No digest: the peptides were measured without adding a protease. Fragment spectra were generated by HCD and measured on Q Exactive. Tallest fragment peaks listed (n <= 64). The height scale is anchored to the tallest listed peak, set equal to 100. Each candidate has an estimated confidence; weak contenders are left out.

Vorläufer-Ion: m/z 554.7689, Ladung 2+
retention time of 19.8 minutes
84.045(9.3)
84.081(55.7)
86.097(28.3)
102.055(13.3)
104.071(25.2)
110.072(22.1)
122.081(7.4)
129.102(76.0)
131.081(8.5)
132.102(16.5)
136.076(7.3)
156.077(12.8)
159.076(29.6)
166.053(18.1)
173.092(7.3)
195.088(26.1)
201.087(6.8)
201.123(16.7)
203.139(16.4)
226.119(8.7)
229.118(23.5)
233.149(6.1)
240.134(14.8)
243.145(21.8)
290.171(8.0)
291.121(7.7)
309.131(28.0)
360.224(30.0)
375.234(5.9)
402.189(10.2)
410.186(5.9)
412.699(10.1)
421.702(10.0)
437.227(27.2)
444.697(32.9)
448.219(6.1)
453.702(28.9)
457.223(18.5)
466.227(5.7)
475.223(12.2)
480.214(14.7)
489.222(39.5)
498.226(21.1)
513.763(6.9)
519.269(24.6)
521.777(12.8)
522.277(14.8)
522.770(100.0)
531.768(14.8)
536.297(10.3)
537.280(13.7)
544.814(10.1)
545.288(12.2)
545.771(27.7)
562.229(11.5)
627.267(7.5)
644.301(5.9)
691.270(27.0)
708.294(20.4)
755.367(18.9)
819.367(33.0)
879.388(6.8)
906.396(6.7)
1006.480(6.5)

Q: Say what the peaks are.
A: 522.770 is prec-64(2+), 84.081 is Imm-K-17, 489.222 is b8(2+), 819.367 is b6, 444.697 is b7-18(2+), 453.702 is b7(2+), 86.097 is Imm-L/I, 691.270 is b5, 755.367 is b6-64, 201.123 is y4-17(2+), 132.102 is y1, 203.139 is y2, 480.214 is b8-18(2+), 102.055 is Imm-E, 562.229 is b4, 84.045 is Imm-E-18, 290.171 is y3, 906.396 is b7, 410.186 is b6(2+)

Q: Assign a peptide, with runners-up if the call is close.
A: REM[+15.9949]EEKSAL (99%)

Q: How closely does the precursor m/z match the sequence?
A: From the calculated m/z, 554.7688, an error of +0.2 ppm follows.

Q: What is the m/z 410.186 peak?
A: m/z: 410.186 | Ion: b6(2+) | Description: the first 6 residues (REMEEK), charge 2+

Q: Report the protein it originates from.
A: IQ calmodulin-binding motif-containing protein 1 (IQCB1, Q15051), residues 384 to 392.

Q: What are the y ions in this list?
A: y1, y2 and y3.